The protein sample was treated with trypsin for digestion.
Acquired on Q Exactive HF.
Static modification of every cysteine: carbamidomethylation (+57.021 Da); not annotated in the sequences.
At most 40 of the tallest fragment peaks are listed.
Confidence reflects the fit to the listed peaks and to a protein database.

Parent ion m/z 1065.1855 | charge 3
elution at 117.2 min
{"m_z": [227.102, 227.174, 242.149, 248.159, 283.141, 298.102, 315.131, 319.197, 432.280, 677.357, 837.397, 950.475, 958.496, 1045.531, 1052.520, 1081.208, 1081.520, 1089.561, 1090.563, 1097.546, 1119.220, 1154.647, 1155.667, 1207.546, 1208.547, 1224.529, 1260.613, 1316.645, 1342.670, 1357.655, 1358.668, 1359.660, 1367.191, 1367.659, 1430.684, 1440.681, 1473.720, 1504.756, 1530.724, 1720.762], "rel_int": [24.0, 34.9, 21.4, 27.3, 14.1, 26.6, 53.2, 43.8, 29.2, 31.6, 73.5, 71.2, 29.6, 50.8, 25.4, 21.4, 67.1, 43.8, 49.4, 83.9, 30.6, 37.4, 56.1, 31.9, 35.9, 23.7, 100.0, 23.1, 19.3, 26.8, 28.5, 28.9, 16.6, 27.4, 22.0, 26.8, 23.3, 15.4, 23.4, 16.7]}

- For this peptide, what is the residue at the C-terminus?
  Lysine (K)

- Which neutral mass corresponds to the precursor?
  The calculation (m/z − 1.00728) × 3 returns 3192.535 Da.

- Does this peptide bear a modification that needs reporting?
  No, none.

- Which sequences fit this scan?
  GQEFGGSLIRPEATGYGNVYFLCNMLATK
Match confidence: 99%

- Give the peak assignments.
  [(248.159, "y2"), (319.197, "y3"), (432.280, "y4"), (677.357, "y6"), (837.397, "y7"), (950.475, "y8"), (1097.546, "y9"), (1260.613, "y10"), (1359.660, "y11"), (1473.720, "y12"), (1530.724, "y13"), (1504.756, "y27^2+"), (315.131, "b3"), (1045.531, "b10"), (1342.670, "b13"), (1357.655, "y25-18^2+"), (298.102, "b3-17"), (227.102, "int PE"), (227.174, "int LI")]